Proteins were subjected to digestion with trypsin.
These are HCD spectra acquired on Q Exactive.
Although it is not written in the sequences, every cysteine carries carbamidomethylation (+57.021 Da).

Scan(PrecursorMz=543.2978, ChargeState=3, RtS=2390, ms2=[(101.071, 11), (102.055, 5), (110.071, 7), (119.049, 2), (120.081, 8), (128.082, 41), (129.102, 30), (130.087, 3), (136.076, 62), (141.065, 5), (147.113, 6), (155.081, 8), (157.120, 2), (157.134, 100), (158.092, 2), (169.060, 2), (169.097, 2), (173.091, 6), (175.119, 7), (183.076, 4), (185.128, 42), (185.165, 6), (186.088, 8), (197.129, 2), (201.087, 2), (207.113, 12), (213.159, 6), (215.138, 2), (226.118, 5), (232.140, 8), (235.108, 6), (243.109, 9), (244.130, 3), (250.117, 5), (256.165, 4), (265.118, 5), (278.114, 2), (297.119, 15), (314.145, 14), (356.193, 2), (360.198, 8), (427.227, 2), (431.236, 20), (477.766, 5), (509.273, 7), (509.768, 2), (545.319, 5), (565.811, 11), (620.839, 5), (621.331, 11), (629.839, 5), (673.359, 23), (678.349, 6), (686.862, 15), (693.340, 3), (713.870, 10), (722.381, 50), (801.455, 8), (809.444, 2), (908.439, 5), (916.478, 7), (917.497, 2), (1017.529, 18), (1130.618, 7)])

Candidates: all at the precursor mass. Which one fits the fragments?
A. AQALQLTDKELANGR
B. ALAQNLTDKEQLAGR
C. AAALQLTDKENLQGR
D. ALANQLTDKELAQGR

Option D, ALANQLTDKELAQGR. Looking at matched b and y ions, we get 2 for A, 13 for B, 3 for C and 16 for D.

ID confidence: 0.99
Peak annotations: Imm-Q = 101.071, Imm-E = 102.055, a_2 = 157.134, y_1-17 = 158.092, y_1 = 175.119, b_2 = 185.128, internal-AN = 186.088, internal-LT-18 = 197.129, internal-LT = 215.138, y_2 = 232.140, internal-NQ = 243.109, internal-DK = 244.130, b_3 = 256.165, internal-ANQ = 314.145, internal-NQL = 356.193, y_3 = 360.198, internal-LANQ = 427.227, y_4 = 431.236, y_9^2+ = 509.273, y_10^2+ = 565.811, y_11-18^2+ = 620.839, y_11-17^2+ = 621.331, y_11^2+ = 629.839, y_6 = 673.359, y_12-17^2+ = 678.349, y_12^2+ = 686.862, y_13-17^2+ = 713.870, y_13^2+ = 722.381, y_7 = 801.455, y_8 = 916.478, y_9 = 1017.529, y_10 = 1130.618